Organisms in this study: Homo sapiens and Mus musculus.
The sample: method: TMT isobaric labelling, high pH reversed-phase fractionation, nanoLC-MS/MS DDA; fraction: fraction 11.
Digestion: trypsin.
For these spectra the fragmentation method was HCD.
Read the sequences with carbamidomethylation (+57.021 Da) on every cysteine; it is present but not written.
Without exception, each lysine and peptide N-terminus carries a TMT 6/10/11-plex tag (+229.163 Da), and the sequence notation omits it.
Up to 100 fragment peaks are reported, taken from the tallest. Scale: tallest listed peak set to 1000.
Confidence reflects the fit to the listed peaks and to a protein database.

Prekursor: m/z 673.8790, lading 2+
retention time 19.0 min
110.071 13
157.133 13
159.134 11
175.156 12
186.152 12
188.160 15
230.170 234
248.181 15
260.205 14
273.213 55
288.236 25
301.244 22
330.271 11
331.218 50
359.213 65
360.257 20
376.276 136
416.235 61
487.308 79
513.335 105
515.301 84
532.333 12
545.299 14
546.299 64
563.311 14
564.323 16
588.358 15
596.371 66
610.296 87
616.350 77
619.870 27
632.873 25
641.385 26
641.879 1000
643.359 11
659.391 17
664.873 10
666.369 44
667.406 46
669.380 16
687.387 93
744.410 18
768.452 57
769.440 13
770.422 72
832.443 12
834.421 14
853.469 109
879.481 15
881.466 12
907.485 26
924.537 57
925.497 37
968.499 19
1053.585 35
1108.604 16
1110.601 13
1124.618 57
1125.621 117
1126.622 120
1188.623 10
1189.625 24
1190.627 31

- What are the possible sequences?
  {"EGVTAM(ox)HK": 0.99}

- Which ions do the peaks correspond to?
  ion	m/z
precursor-CH4SO^2	641.879
intact tag	230.170
y1	376.276
y2	513.335
b5	687.387
b3	515.301
a3	487.308
b4	616.350
b6-CH4SO	770.422
y3-CH4SO	596.371
b1	359.213
b2	416.235
y5-CH4SO	768.452
a1	331.218
y4-CH4SO	667.406
b7-CH4SO	907.485
a5	659.391
b5-H2O	669.380
a4	588.358
b6	834.421
Imm-H	110.071
precursor-H2O^2	664.873

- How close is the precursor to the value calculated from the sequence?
  By calculation the m/z is 673.8788, which means an error of +0.4 ppm.

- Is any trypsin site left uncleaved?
  No, none.

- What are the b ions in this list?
  b1, b2, b3, b4, b5 and b6.